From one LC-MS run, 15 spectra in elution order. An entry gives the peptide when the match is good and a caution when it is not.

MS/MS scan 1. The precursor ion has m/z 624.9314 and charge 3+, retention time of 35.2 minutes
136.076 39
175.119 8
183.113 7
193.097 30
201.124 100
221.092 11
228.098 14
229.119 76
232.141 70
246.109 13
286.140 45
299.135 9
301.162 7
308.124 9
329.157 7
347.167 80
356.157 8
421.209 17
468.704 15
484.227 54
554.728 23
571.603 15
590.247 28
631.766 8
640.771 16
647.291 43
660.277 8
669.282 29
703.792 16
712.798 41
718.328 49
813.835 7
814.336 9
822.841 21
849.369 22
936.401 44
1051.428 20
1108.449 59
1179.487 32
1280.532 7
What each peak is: 136.08 = Imm-Y | 175.12 = y1 | 193.10 = int GY-CO | 201.12 = a2 | 221.09 = int GY | 228.10 = int SGT-H2O | 229.12 = b2 | 232.14 = y2 | 246.11 = int SGT | 286.14 = b3 | 308.12 = int GYS | 329.16 = y3-H2O | 347.17 = y3 | 468.70 = y8^2 | 484.23 = y4 | 554.73 = y10^2 | 590.25 = y11^2 | 631.77 = y12-H2O^2 | 640.77 = y12^2 | 647.29 = y5 | 660.28 = y13-H2O^2 | 669.28 = y13^2 | 703.79 = y14-H2O^2 | 712.80 = y14^2 | 718.33 = y6 | 813.84 = y16-H2O^2 | 814.34 = y16-H2O^2 13C | 822.84 = y16^2 | 849.37 = y7 | 936.40 = y8 | 1051.43 = y9 | 1108.45 = y10 | 1179.49 = y11 | 1280.53 = y12
What it could be: {"VEGYSGTAGDSMAYHN(deam)GR": "confident, 99%"}

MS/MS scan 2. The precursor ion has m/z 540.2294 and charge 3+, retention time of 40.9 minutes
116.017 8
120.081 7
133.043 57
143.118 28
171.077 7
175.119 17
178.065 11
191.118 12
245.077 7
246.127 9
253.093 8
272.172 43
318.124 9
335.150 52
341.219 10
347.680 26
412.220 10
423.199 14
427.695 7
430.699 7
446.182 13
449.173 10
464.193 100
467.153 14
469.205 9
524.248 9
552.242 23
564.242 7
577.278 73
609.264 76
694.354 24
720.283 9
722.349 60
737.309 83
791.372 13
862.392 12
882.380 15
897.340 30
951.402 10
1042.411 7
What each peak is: 133.04 = Imm-C(cam) | 143.12 = a1 | 175.12 = y1 | 253.09 = int DH | 318.12 = y2-NH3 | 335.15 = y2 | 423.20 = b3 | 446.18 = y3-H2O | 449.17 = y6^2 | 464.19 = y3 | 524.25 = a4 | 552.24 = b4 | 577.28 = y4 | 609.26 = b5 | 694.35 = a6 | 720.28 = y5-NH3 | 722.35 = b6 | 737.31 = y5 | 882.38 = b7 | 897.34 = y6 | 1042.41 = b8
What it could be: {"(cam)-LDHEGIC(cam)C(cam)IEC(cam)R": "tentative, 60%", "LDH(cam)EGIC(cam)C(cam)IEC(cam)R": "doubtful, 10%"}
The fragments leave the site open.

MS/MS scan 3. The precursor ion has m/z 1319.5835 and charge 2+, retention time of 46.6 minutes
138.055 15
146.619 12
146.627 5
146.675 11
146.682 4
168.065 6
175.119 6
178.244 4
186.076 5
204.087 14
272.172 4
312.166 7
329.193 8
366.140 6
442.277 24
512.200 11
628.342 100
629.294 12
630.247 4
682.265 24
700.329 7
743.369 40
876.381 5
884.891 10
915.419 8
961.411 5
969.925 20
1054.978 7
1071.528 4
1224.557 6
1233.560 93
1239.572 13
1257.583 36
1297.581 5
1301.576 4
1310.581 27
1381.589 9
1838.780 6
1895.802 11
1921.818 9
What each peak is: 175.12 = y1 | 272.17 = y2 | 312.17 = y3-NH3 | 329.19 = y3 | 442.28 = y4 | 512.20 = int PP(ox)GED | 628.34 = y6 | 700.33 = b8 | 743.37 = y7 | 876.38 = y17-NH3^2 | 884.89 = y17^2 | 915.42 = y9 | 961.41 = y19-NH3^2 | 969.93 = y19^2 | 1054.98 = y21^2 | 1071.53 = y10 | 1224.56 = y25-H2O^2 | 1233.56 = y25^2 | 1239.57 = y12-H2O | 1257.58 = y12 | 1310.58 = prec-H2O^2 | 1381.59 = b15 | 1895.80 = b20 | 1921.82 = y19-NH3
What it could be: {"GDTGAQGLP(ox)GPP(ox)GEDGERGDDGEIGPR": "leaning, 70%"}

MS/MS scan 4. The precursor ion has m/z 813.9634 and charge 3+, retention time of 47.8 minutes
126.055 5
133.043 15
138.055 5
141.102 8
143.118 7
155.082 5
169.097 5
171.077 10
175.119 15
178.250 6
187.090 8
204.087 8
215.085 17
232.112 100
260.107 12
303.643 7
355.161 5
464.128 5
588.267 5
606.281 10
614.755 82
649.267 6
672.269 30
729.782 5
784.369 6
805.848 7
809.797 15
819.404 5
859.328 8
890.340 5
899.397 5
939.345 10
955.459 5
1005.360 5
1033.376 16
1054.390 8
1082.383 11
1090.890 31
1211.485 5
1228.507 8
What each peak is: 133.04 = a1 | 175.12 = y1 | 232.11 = a2 | 260.11 = b2 | 303.64 = y4^2 | 464.13 = int N(deam)GMC(cam) | 588.27 = y4-H2O | 606.28 = y4 | 614.76 = y10^2 | 672.27 = y11^2 | 729.78 = y12^2 | 809.80 = y13^2 | 859.33 = y14^2 | 890.34 = y7-NH3 | 939.35 = y15^2 | 1033.38 = y17^2 | 1082.38 = y18-NH3^2 | 1090.89 = y18^2 | 1211.49 = y10-NH3 | 1228.51 = y10
What it could be: {"C(cam)VN(deam)GMC(cam)VC(cam)DDGYTGEDC(cam)RDR": "confident, 98%"}

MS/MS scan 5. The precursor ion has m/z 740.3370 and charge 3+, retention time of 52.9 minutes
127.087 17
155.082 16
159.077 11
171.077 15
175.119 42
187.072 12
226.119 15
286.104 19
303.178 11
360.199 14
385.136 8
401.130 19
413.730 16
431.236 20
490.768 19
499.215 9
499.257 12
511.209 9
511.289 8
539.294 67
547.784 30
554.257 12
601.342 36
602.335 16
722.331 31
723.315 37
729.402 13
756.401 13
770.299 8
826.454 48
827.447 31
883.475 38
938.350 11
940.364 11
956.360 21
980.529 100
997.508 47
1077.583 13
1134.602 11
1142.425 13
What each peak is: 127.09 = int GP-CO | 155.08 = int GP | 159.08 = a2 | 171.08 = int P(ox)G | 175.12 = y1 | 187.07 = b2 | 226.12 = int PQ | 286.10 = int P(ox)GD | 303.18 = y2 | 360.20 = y3 | 385.14 = int DDGP | 401.13 = int P(ox)GDD | 413.73 = y8^2 | 431.24 = y4 | 490.77 = y10^2 | 499.22 = int PSGAEG | 539.29 = y11^2 | 601.34 = y6 | 729.40 = y7 | 826.45 = y8 | 883.48 = y9 | 938.35 = b11-H2O | 956.36 = b11 | 980.53 = y10 | 1077.58 = y11 | 1134.60 = y12 | 1142.43 = b13
What it could be: {"GEP(ox)GDDGPSGAEGPPGPQGLAGQR": "tentative, 60%"}

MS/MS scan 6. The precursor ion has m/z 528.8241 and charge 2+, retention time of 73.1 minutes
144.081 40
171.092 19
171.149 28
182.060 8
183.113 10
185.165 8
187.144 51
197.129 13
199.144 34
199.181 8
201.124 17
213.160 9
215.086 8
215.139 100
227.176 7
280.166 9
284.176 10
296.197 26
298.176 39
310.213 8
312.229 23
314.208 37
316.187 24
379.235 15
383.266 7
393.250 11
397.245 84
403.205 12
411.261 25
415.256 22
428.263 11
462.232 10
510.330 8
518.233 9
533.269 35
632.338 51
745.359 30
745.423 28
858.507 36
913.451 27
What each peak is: 171.15 = a2 | 199.14 = b2 | 312.23 = b3 | 462.23 = y4 | 533.27 = y5 | 632.34 = y6 | 745.42 = y7 | 858.51 = y8
What it could be: {"VVLLVATEGR": "confident, 99%"}

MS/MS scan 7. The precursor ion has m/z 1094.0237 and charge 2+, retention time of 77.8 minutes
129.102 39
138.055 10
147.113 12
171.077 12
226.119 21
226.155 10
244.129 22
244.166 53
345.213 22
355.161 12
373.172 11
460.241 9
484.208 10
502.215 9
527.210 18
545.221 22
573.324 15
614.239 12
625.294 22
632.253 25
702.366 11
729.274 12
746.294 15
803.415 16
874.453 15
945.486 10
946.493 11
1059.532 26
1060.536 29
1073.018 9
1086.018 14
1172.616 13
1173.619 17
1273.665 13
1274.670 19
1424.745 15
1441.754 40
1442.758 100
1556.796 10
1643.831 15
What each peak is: nothing assigned
What it could be: unidentified

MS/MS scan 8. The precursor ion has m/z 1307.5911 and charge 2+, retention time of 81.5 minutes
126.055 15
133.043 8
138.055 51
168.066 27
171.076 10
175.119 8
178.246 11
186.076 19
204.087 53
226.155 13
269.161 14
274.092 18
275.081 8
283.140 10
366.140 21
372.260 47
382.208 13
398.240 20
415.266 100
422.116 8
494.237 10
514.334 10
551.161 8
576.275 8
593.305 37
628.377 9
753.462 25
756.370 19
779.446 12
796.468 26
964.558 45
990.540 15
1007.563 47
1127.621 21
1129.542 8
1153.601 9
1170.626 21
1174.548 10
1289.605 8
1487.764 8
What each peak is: 133.04 = Imm-C(cam) | 283.14 = int NPA | 382.21 = int PANV | 398.24 = y3-NH3 | 415.27 = y3 | 422.12 = int C(cam)NM(ox) | 494.24 = int PNPAN | 514.33 = y4 | 551.16 = int C(cam)NM(ox)E | 593.31 = int PNPANV | 628.38 = y5 | 779.45 = y7-NH3 | 796.47 = y7 | 990.54 = y9-NH3 | 1007.56 = y9 | 1153.60 = y10-NH3 | 1170.63 = y10
What it could be: {"VFC(cam)NM(ox)ETGETC(cam)VYPNPANVPK(carb)K": "doubtful, 30%", "VFC(cam)NM(ox)ETGETC(cam)VYPNPANVPKK(carb)": "doubtful, 5%"}
The fragments leave the site open.

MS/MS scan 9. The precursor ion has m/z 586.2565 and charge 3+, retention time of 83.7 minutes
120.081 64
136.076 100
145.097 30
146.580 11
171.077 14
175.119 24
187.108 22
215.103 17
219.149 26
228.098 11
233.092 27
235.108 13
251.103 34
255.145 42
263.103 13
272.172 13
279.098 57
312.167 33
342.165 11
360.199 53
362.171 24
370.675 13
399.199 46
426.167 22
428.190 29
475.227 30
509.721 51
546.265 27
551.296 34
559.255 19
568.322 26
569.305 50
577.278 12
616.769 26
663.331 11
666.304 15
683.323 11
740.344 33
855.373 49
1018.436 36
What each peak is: 120.08 = Imm-F | 136.08 = Imm-Y | 175.12 = y1 | 187.11 = int VD-CO | 215.10 = int VD | 235.11 = int DF-CO | 251.10 = a2 | 263.10 = int DF | 279.10 = b2 | 342.17 = y6^2 | 360.20 = y3 | 362.17 = int DFV | 370.68 = y7^2 | 426.17 = b3 | 428.19 = y8^2 | 475.23 = y4 | 509.72 = y9^2 | 546.27 = y5 | 559.26 = y10^2 | 616.77 = y11^2 | 666.30 = y12^2 | 683.32 = y6 | 740.34 = y7 | 855.37 = y8 | 1018.44 = y9
What it could be: {"YDFVDVYN(deam)GHAN(deam)GQR": "confident, 99%"}

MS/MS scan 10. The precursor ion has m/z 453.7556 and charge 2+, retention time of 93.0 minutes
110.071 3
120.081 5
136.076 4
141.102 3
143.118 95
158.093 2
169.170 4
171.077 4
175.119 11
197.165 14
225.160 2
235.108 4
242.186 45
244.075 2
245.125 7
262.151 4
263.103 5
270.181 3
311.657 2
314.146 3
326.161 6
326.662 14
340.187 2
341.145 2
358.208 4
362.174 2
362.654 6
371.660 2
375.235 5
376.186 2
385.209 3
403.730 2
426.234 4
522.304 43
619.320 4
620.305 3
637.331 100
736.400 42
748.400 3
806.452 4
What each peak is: 120.08 = Imm-F | 143.12 = a1 | 158.09 = y1-NH3 | 175.12 = y1 | 235.11 = int DF-CO | 242.19 = a2 | 245.13 = y2-NH3 | 262.15 = y2 | 263.10 = int DF | 270.18 = b2 | 358.21 = y3-NH3 | 362.17 = int VDF | 375.24 = y3 | 376.19 = int DFL | 385.21 = b3 | 522.30 = y4 | 619.32 = y5-H2O | 620.31 = y5-NH3 | 637.33 = y5 | 736.40 = y6
What it could be: {"(cam)-LVDFLSR": "fairly confident, 85%"}

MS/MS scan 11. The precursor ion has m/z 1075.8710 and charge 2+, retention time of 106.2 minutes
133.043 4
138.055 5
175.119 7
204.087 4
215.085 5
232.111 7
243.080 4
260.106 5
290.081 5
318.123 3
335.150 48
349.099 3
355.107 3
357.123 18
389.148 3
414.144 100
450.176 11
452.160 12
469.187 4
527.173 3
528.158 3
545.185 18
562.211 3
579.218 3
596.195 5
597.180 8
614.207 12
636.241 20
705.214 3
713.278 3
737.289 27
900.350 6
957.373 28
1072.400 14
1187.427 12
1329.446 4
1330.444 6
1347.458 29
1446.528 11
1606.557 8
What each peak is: 133.04 = a1 | 175.12 = y1 | 232.11 = a2 | 260.11 = b2 | 318.12 = y2-NH3 | 335.15 = y2 | 349.10 = int GMC(cam) | 357.12 = b3 | 414.14 = b4 | 450.18 = y3 | 527.17 = b5-H2O | 528.16 = b5-NH3 | 545.19 = b5 | 579.22 = y4 | 636.24 = y5 | 705.21 = b6 | 737.29 = y6 | 900.35 = y7 | 957.37 = y8 | 1072.40 = y9 | 1187.43 = y10 | 1329.45 = y11-H2O | 1330.44 = y11-H2O 13C | 1347.46 = y11 | 1446.53 = y12 | 1606.56 = y13
What it could be: {"C(cam)VN(-nh3)GMC(cam)VC(cam)DDGYTGEDC(cam)R": "leaning, 75%"}

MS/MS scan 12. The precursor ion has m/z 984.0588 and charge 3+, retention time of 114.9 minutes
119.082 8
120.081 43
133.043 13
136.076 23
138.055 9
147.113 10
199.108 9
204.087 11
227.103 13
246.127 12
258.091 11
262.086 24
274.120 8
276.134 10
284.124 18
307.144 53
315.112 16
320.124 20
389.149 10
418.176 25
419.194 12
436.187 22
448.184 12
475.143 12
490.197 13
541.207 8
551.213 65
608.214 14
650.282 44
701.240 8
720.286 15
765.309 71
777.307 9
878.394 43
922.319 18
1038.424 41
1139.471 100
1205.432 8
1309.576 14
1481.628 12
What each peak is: 120.08 = Imm-F | 133.04 = Imm-C(cam) | 136.08 = Imm-Y | 147.11 = y1 | 199.11 = int PE-CO | 227.10 = int PE | 246.13 = int C(cam)I-CO | 258.09 = int PC(cam) | 262.09 = int TC(cam) | 274.12 = int C(cam)I | 276.13 = int FQ | 284.12 = int PEG | 307.14 = y2 | 315.11 = int C(cam)GP | 320.12 = b3 | 389.15 = int C(cam)ID | 418.18 = y3-H2O | 436.19 = y3 | 448.18 = b4 | 475.14 = int C(cam)GPC(cam) | 490.20 = int TC(cam)ID | 541.21 = int PC(cam)PEG | 551.21 = y4 | 608.21 = b5 | 650.28 = y5 | 765.31 = y6 | 878.39 = y7 | 922.32 = b8 | 1038.42 = y8 | 1139.47 = y9 | 1205.43 = b11 | 1309.58 = y11 | 1481.63 = y13
What it could be: {"DGFQC(cam)GPC(cam)PEGYTGN(deam)GITC(cam)IDVDEC(cam)K": "fairly confident, 90%"}

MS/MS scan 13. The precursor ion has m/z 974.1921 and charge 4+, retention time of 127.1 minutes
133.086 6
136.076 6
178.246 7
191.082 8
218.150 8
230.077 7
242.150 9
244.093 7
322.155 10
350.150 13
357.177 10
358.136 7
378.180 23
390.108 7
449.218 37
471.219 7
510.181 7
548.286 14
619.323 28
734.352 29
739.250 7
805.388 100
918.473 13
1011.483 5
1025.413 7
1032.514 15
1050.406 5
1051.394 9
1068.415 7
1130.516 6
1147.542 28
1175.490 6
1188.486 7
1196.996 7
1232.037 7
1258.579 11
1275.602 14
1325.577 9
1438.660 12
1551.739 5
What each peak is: 136.08 = Imm-Y | 218.15 = y2 | 230.08 = int ND | 242.15 = int LQ | 244.09 = int QD | 322.16 = a2 | 350.15 = b2 | 357.18 = int LQD | 358.14 = int QDN | 378.18 = y3 | 390.11 = int C(cam)ND | 449.22 = y4 | 471.22 = int LQDN | 510.18 = b3 | 548.29 = y5 | 619.32 = y6 | 734.35 = y7 | 739.25 = b5 | 805.39 = y8 | 918.47 = y9 | 1032.51 = y10 | 1050.41 = b8-H2O | 1051.39 = b8-NH3 | 1068.42 = b8 | 1130.52 = y11-NH3 | 1147.54 = y11 | 1188.49 = b21-NH3^2 | 1197.00 = b21^2 | 1258.58 = y12-NH3 | 1275.60 = y12
What it could be: {"YWC(cam)NDGK(carb)TPGAVNAC(cam)HLSC(cam)SALLQDNIADAVAC(cam)AK": "tentative, 40%"}

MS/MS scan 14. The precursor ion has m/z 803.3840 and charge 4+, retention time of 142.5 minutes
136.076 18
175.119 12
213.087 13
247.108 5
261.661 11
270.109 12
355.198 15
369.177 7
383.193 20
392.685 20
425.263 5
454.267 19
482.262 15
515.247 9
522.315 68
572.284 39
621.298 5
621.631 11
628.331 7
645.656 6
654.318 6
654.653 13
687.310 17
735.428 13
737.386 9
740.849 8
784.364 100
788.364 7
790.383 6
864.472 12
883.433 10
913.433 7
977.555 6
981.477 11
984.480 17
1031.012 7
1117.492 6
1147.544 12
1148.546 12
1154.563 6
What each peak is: 175.12 = y1 | 261.66 = y4^2 | 369.18 = b4-H2O | 425.26 = y3 | 515.25 = b5 | 522.32 = y4 | 628.33 = b6 | 735.43 = y6 | 788.36 = b7 | 864.47 = y7 | 977.56 = y8 | 1117.49 = b20^2 | 1154.56 = y20-H2O^2
What it could be: {"IN(deam)GTQIC(cam)PN(deam)DLVAFHDFSSDLENVPHLR": "fairly confident, 85%"}

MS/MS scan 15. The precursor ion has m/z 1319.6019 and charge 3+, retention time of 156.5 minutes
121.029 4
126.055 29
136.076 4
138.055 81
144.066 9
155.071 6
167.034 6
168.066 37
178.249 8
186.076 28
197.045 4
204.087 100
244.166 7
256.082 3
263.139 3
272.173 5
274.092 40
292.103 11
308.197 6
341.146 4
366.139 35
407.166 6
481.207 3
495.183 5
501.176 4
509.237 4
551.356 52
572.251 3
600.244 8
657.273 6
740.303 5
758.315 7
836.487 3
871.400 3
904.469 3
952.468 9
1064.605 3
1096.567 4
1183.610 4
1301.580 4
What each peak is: 136.08 = Imm-Y | 244.17 = y2 | 551.36 = y5 | 836.49 = y8 | 1064.61 = y10
What it could be: {"KEN(deam)DEM(ox)PTC(cam)LLC(cam)VC(cam)LSGSVYC(cam)EEVDIDAVPPLPK selected as M+2": "doubtful, 35%"}

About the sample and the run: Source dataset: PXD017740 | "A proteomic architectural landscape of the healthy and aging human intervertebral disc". The sample derives from Homo sapiens. Spatial proteomics of human lumbar intervertebral discs from a young and an aged cadaver, sampling 11 locations (outer and inner annulus fibrosus, nucleus pulposus and transition zone) across three disc levels to build a reference proteome and describe age-related changes. Conditions of this sample: material: intervertebral disc; extract: 4M guanidine hydrochloride extract, tryptic peptides; fraction: high pH reversed-phase fraction 2. Enzymatic digestion was performed using trypsin. Instrument: Orbitrap Fusion Lumos, HCD.